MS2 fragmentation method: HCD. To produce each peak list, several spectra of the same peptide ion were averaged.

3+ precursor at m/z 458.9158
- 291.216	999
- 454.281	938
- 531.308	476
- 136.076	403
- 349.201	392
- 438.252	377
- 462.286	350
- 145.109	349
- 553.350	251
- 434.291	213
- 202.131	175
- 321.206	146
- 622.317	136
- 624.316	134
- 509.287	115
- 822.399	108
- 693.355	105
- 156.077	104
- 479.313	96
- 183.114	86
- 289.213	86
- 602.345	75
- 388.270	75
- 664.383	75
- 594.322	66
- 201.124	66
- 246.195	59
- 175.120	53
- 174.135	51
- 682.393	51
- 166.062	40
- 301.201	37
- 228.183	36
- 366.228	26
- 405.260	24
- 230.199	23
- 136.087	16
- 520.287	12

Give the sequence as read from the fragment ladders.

Precursor m/z 458.9158 at 3+ works out to 1373.726 Da neutral mass.

In the y series, reading runs from the C-terminus and begins at water plus a proton (19.018):
y1 291.216: +272.198 = K(+144.10)
y2 454.281: +163.065 = Y
y3 553.350: +99.069 = V
y4 682.393: +129.043 = E
Delta mass, final y ion to intact peptide (MH+): 692.34 = unidentified residues

Reading from the N-terminal end, the b series starts at a proton (1.007):
b1 202.131: +201.124 = G with the terminal +144.10
b2 349.201: +147.070 = F
b3 462.286: +113.085 = L/I
b ion 622.317: +160.031 = a gap, perhaps C + G
b ion 693.355: +71.038 = A
b ion 822.399: +129.044 = E
Mass difference, last b ion to MH+ minus H2O: 534.32 = unidentified residues

These steps get as far as (+144.10)-GFL[gap 160.031]AEVYK(+144.10), leaving the gaps open. Each L may be isoleucine.

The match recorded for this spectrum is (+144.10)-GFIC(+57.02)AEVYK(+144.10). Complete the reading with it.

Gap 160.031 -> C(+57.02) (160.031)
Peptide mass: 1373.726 Da (calculated).

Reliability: 99%
Peak annotations:
136.076 imm Y
145.109 whole tag
174.135 a_1
202.131 b_1
291.216 y_1
321.206 a_2
349.201 b_2
434.291 a_3
454.281 y_2
462.286 b_3
553.350 y_3
594.322 a_4
622.317 b_4
664.383 y_4-H2O
682.393 y_4
693.355 b_5
822.399 b_6